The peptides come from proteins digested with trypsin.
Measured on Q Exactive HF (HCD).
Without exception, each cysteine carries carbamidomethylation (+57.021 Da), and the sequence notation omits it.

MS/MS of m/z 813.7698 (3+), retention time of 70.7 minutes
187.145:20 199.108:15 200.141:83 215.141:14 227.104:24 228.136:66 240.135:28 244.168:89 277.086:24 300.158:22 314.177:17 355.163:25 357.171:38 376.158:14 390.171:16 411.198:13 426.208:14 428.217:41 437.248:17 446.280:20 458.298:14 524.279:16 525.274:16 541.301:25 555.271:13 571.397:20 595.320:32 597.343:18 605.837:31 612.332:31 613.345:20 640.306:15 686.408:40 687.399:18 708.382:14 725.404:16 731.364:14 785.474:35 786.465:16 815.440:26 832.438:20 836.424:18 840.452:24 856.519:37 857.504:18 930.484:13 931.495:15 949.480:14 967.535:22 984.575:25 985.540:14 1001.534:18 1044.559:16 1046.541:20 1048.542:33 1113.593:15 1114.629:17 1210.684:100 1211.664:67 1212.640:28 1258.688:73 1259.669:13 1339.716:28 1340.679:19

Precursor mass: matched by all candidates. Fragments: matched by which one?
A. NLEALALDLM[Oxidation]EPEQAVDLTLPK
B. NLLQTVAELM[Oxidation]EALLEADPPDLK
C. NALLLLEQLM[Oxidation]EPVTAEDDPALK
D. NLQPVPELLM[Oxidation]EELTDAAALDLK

NLEALALDLM[Oxidation]EPEQAVDLTLPK (A). b and y ions matched to peaks: 16 for A, 1 for B, 0 for C and 1 for D.

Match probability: 99%
Assignments: 187.145 = LT-CO internal, 199.108 = EP-CO internal, 200.141 = a(2), 215.141 = LT internal, 227.104 = EP internal, 228.136 = b(2), 244.168 = y(2), 277.086 = M[Oxidation]E internal, 300.158 = ALD internal, 355.163 = PEQ internal, 357.171 = b(3), 376.158 = DLM[Oxidation] internal, 390.171 = LM[Oxidation]E internal, 428.217 = b(4), 458.298 = y(4), 524.279 = b(5)-NH3, 541.301 = b(5), 595.320 = b(6)-NH3, 605.837 = y(11)^2, 612.332 = b(6), 686.408 = y(6), 708.382 = b(7)-NH3, 785.474 = y(7), 840.452 = b(8), 856.519 = y(8), 967.535 = y(9)-NH3, 984.575 = y(9), 1113.593 = y(10), 1210.684 = y(11), 1339.716 = y(12)